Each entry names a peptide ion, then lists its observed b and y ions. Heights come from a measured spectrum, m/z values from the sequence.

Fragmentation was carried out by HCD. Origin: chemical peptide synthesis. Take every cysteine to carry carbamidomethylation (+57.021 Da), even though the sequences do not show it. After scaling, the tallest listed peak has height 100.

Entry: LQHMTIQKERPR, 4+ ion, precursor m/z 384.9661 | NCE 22
242.150 8 b2
306.152 3 b5^2
309.523 1 y7^3
343.209 10 y5^2
379.209 10 b3
386.885 10 y9^3
407.238 31 y6^2
432.572 100 y10^3
463.780 21 y7^2
475.258 29 y11^3
514.304 23 y8^2
579.824 17 y9^2
611.297 4 b5

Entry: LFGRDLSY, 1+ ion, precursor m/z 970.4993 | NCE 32
261.160 28 b2
269.113 12 y2
318.181 12 b3
474.282 60 b4
589.309 100 b5
653.325 13 y5
702.393 25 b6
710.347 26 y6
789.425 49 b7
857.415 17 y7

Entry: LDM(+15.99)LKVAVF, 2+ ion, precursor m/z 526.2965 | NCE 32
166.086 100 y1
229.118 15 b2
265.155 16 y2
336.192 2 y3
358.704 3 b6^2
376.154 32 b3
394.223 7 b7^2
489.238 12 b4
563.355 8 y5
617.333 7 b5
676.439 5 y6
716.401 17 b6
787.438 44 b7
823.475 9 y7
886.507 13 b8
938.502 7 y8